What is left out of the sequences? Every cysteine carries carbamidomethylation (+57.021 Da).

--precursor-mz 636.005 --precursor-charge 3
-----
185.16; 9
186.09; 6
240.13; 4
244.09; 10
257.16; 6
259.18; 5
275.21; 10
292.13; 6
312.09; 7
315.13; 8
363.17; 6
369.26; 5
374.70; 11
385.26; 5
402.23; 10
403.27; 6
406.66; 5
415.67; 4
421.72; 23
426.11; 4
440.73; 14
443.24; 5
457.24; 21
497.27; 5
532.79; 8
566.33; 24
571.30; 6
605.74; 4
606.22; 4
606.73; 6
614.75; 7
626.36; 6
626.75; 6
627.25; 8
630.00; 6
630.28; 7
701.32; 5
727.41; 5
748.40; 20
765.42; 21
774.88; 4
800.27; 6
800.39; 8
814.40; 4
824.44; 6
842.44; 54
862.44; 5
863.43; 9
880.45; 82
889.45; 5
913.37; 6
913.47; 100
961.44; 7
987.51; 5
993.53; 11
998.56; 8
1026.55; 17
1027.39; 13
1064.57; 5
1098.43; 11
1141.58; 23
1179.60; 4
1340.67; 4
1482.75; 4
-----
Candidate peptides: {"LVRQETDAIDQAYQKK": "firm"}
Modified residues: none
Chemical formula: C82H136N24O28
Calculated mass: 1904.9956 Da
Intensity explained: 76%
Bond coverage: 10 of 15
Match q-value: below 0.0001
Observed mass: 1904.993 Da
Interpreted peaks: 185.16 (a2), 244.09 (internal DQ), 257.16 (internal QK), 275.21 (y2), 292.13 (internal YQ), 315.13 (internal DQA), 363.17 (internal QAY), 369.26 (b3), 374.70 (y6-NH3^2), 385.26 (y3-H2O), 403.27 (y3), 421.72 (b7^2), 440.73 (y7^2), 457.24 (b8^2), 497.27 (y8^2), 532.79 (y9^2), 566.33 (y4), 571.30 (b10^2), 626.36 (b5), 630.00 (p-H2O^3), 727.41 (b6), 748.40 (y6-NH3), 765.42 (y6), 842.44 (b7), 862.44 (y7-H2O), 863.43 (y7-NH3), 880.45 (y7), 913.47 (b8), 993.53 (y8), 998.56 (a9), 1026.55 (b9), 1064.57 (y9), 1141.58 (b10), 1179.60 (y10), 1340.67 (b12)

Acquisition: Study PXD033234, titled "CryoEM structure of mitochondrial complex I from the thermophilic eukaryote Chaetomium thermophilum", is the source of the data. In terms of species, the sample is from Thermochaetoides thermophila. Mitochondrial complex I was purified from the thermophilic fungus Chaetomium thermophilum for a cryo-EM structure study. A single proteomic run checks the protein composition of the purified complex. Sample conditions: material: purified mitochondrial complex I. Peptides were produced with trypsin as the protease. Instrument: Orbitrap Fusion Lumos, HCD.